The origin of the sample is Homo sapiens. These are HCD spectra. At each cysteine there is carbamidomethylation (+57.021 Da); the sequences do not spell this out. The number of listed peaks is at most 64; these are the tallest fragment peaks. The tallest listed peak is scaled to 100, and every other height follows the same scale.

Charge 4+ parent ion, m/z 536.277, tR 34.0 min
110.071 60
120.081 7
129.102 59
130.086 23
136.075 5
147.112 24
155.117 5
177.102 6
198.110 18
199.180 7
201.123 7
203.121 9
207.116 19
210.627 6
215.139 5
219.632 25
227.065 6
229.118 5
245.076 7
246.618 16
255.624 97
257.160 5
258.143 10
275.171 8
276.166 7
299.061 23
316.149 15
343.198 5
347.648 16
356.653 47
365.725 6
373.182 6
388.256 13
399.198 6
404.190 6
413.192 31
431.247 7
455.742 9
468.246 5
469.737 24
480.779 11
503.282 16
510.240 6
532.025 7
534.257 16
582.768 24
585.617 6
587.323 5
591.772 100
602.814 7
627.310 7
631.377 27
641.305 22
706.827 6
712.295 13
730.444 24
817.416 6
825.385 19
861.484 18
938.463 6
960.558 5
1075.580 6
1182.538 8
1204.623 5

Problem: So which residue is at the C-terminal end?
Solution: Lysine [K].

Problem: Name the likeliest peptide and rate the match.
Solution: HTRDSDIIEDVMVKDLQK
Confidence: 0.99

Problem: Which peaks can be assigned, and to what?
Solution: y1 147.112 | y2 275.171 | y3 388.256 | y4 503.282 | y5 631.377 | y6 730.444 | y6^2 365.725 | y7 861.484 | y7^2 431.247 | y8 960.558 | y8^2 480.779 | y9 1075.580 | y10 1204.623 | y10^2 602.814 | b3^2 198.110 | b4 510.240 | b4^2 255.624 | b6 712.295 | b6^2 356.653 | b7 825.385 | b7^2 413.192 | b8 938.463 | b8^2 469.737 | b9^2 534.257 | b10 1182.538 | b10^2 591.772 | b11^2 641.305 | b12^2 706.827 | b15^3 585.617 | y1-H2O 129.102 | y1-NH3 130.086 | y2-H2O 257.160 | y2-NH3 258.143 | b4-H2O^2 246.618 | b6-H2O^2 347.648 | b7-H2O^2 404.190 | b10-H2O^2 582.768 | parent-NH3^4 532.025 | internal DI-CO 201.123 | internal ED-H2O 227.065 | internal DI 229.118 | internal ED 245.076 | internal SDI 316.149 | internal VKD 343.198 | internal TRD 373.182 | Imm-H 110.071